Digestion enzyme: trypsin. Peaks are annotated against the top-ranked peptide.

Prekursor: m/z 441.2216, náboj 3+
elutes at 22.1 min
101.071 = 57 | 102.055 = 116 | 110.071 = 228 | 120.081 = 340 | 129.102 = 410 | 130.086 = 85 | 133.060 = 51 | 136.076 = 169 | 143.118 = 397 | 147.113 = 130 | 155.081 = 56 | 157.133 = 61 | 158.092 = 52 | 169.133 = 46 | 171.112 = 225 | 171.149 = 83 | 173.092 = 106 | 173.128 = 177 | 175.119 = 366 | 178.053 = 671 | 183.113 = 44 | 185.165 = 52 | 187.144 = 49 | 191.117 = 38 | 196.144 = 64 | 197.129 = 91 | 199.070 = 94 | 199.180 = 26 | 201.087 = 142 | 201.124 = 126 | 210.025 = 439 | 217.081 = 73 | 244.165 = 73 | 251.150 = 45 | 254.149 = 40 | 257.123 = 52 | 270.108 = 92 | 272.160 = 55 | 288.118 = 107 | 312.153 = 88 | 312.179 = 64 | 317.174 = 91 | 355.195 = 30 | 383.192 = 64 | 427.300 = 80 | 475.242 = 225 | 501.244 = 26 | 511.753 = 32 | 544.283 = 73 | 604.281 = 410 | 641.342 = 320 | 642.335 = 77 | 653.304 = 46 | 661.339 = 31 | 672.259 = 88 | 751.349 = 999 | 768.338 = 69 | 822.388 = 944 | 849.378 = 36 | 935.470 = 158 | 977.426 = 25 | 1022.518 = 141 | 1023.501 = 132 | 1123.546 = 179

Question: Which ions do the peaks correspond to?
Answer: 102.06 = immonium E | 110.07 = immonium H | 120.08 = immonium F | 136.08 = immonium Y | 143.12 = a2 | 158.09 = y1-NH3 | 171.11 = b2 | 173.09 = AE-CO internal | 173.13 = SL-CO internal | 175.12 = y1 | 183.11 = SL-H2O internal | 199.07 = ES-H2O internal | 201.09 = AE internal | 201.12 = SL internal | 217.08 = ES internal | 270.11 = AES-H2O internal | 272.16 = a3 | 288.12 = AES internal | 312.18 = y2 | 475.24 = y3 | 511.75 = y8²⁺ | 604.28 = y4 | 751.35 = y5 | 822.39 = y6 | 935.47 = y7

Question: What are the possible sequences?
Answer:
* VAESLAFEYHR, 99%

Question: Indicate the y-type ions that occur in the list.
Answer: y1, y2, y3, y4, y5, y6, y7 and y8.

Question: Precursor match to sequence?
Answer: The expected m/z is 441.2227, making the error -2.5 ppm.

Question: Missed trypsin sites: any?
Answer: The peptide contains none.

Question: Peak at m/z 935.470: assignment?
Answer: Ion: y7. m/z: 935.470. Corresponds to the last 7 residues (LAFEYHR), charge 1+.